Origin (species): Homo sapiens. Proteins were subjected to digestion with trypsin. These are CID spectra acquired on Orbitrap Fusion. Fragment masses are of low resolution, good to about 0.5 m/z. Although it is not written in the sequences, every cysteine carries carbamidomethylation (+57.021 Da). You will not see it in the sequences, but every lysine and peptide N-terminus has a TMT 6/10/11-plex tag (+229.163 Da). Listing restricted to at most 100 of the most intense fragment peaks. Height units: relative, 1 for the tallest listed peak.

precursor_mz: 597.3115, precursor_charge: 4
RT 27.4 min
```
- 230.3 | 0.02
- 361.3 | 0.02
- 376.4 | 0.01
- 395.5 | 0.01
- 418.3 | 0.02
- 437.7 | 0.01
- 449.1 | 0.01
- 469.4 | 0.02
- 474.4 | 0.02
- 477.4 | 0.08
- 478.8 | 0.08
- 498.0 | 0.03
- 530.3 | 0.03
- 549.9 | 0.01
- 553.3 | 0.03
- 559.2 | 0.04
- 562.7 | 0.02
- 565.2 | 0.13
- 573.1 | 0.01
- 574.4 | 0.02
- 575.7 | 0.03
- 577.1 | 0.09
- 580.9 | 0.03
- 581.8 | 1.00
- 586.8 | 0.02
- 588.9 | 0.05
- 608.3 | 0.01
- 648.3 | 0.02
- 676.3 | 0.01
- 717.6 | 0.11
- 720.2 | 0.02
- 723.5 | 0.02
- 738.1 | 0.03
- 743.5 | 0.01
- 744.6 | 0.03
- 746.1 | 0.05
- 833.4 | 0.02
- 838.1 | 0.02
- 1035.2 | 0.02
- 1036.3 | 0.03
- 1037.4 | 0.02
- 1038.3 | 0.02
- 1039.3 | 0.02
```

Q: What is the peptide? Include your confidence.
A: KSDRPVYEGPSM(+15.99)FGGER (almost certain, 99%)

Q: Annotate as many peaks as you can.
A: 477.4 is y9++; 478.8 is b8+++; 565.2 is y5; 717.6 is b8++; 746.1 is b9++